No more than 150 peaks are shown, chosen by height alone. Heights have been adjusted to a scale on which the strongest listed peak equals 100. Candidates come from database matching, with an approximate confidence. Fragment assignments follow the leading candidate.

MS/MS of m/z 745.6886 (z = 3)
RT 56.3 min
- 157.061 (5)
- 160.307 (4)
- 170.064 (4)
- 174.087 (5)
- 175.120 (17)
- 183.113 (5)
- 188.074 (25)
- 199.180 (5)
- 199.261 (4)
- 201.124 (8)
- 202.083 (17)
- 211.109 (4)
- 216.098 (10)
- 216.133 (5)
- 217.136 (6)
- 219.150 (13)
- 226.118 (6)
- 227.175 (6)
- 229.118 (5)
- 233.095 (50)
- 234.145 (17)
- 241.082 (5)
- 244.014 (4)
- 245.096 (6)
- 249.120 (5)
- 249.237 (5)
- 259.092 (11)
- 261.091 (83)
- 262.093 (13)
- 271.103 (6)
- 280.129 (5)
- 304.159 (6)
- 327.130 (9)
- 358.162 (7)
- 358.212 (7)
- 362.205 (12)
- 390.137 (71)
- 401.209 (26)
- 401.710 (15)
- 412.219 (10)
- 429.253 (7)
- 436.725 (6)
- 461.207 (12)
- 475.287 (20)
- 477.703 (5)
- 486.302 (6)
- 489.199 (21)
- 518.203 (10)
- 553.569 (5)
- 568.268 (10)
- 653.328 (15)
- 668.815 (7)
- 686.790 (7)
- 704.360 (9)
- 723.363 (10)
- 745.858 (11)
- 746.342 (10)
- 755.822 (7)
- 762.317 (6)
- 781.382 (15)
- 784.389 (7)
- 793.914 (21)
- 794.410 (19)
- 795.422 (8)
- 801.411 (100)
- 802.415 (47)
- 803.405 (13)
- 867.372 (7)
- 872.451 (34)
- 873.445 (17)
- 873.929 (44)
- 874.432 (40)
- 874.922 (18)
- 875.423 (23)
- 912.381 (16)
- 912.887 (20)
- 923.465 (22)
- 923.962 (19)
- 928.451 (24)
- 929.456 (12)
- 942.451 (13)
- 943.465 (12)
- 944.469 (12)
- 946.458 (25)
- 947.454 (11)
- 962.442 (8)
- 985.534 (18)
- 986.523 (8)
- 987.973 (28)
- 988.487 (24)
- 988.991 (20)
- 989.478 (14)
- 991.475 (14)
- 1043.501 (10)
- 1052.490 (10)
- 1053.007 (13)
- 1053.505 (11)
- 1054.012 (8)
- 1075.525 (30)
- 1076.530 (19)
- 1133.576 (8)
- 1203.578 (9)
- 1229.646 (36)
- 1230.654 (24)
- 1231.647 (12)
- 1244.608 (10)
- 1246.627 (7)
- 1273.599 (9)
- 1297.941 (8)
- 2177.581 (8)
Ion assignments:
- y2, 234.145
- y3, 362.205
- y4, 475.287
- y6, 704.360
- y7, 801.411
- y7^2, 401.209
- y8, 872.451
- y8^2, 436.725
- y9, 985.534
- y11, 1229.646
- y15^2, 793.914
- y16^2, 873.929
- y17^2, 923.465
- y18^2, 987.973
- y19^2, 1052.490
- b2, 261.091
- b3, 390.137
- b4, 489.199
- y2-H2O, 216.133
- y7-NH3, 784.389
- y19-H2O^2, 1043.501
- a2, 233.095
- a4, 461.207
- internal-EV-CO, 201.124
- internal-EV-H2O, 211.109
- internal-QS, 216.098
- internal-EV, 229.118
- internal-EE-H2O, 241.082
- internal-EE, 259.092
- internal-PND, 327.130
- internal-EEV, 358.162
- internal-PFL, 358.212
- internal-PFLA, 429.253
- b2+i, 262.093
- y7^2+i, 401.710
- y15^2+i, 794.410
- y7+i, 802.415
- y16^2+i, 874.432
- y17^2+i, 923.962
- y11+i, 1230.654
- y11+2i, 1231.647
Plausible peptides:
1. MEEVC(cam)GGDKPFLAPNDLQSK (prob. 99%)
Mods: carbamidomethylation on C5 | Molecular formula: C95H151N25O33S2 | Theoretical neutral mass: 2234.0348 Da | Mass error: +4.1 ppm | Bonds covered: 13 of 19 | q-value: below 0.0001 | Protein's organism: Mus musculus | Order taken from the database: G6-K9, P10-F11, N15-D16, S19-K20

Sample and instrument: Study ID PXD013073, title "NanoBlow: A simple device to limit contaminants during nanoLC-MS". The specimen is from Mus musculus. Whole mouse brain lysed in SDC, reduced/alkylated, trypsin digested, HLB-SPE cleanup; Easy-nLC 1000 with 7 cm C18-AQ column, 12 or 120 min gradients, Q Exactive positive mode, top-15 DDA HCD. Experimental condition: material: brain tryptic digest; dose: 100 ng peptide injected. Digested with trypsin. Setup: Q Exactive, HCD.